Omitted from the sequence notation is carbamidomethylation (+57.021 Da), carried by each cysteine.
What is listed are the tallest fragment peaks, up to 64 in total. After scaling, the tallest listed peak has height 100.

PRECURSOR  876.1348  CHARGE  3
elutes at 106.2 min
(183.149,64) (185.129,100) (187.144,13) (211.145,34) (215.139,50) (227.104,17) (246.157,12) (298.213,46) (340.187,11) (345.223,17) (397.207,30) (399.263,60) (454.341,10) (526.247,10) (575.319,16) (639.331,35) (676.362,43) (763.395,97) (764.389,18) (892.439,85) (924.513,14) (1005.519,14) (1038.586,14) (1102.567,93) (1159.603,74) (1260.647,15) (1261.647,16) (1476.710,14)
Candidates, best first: {"ALLTPEGLELLDTTGPIESTTEVAR": 0.99}
PTMs: none
Calculated mass: 2625.3749 Da
Precursor error: +2.9 ppm
Cleavages seen: 15 of 24
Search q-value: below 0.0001
Neutral mass: 2625.383 Da
Peak identities:
(183.149,64)[int PI-CO] (185.129,100)[b_2] (187.144,13)[int LT-CO] (211.145,34)[int PI] (215.139,50)[int LT] (227.104,17)[int PE] (246.157,12)[y_2] (298.213,46)[b_3] (340.187,11)[int PIE] (345.223,17)[y_3] (397.207,30)[int PEGL] (399.263,60)[b_4] (454.341,10)[?] (526.247,10)[?] (575.319,16)[y_5] (639.331,35)[int PEGLEL] (676.362,43)[y_6] (763.395,97)[y_7] (764.389,18)[?] (892.439,85)[y_8] (924.513,14)[b_9] (1005.519,14)[y_9] (1038.586,14)[?] (1102.567,93)[y_10] (1159.603,74)[y_11] (1260.647,15)[y_12] (1261.647,16)[y_12 isotope] (1476.710,14)[y_14]

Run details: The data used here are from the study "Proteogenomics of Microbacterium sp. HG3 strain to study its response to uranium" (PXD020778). The material is from Microbacterium sp. Sample conditions: strain: HG3. Proteins were proteolysed with trypsin. For these measurements the instrument was Q Exactive HF.